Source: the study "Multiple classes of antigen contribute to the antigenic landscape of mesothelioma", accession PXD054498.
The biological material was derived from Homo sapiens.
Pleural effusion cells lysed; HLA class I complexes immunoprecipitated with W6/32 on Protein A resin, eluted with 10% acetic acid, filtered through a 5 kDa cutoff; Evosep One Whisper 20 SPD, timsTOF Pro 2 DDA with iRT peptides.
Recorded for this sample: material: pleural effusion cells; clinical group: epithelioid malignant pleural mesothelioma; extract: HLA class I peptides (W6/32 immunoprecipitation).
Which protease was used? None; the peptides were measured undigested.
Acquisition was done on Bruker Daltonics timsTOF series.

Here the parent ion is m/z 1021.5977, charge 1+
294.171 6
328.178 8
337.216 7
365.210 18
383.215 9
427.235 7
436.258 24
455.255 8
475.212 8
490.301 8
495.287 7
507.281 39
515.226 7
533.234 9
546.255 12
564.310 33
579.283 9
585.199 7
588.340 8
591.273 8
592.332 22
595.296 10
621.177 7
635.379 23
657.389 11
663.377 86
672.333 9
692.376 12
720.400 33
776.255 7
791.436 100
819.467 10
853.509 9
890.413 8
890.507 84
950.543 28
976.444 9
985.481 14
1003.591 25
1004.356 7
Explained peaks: 657.389 [y8], 853.509 [y10 +PV], 436.258 [b5], 564.310 [b7 +AG], 663.377 [b8 +V], 720.400 [b9 +G], 791.436 [b10 +A], 890.507 [b11 +V], 635.379 [a8], 1003.591 [precursor-H2O], 365.210 [int(PPVA)], 495.287 [int(PVAAGV)]
Ranking: {"APPVAAGVGAVL": 0.99}
Modified residues: none
Mass error: -6.2 ppm
Explained intensity: 60%
Bond coverage: 8 of 11
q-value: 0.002
Precursor neutral mass: 1020.590 Da
Residues the ladder does not order: A1-P2, P3-V4, A6-G7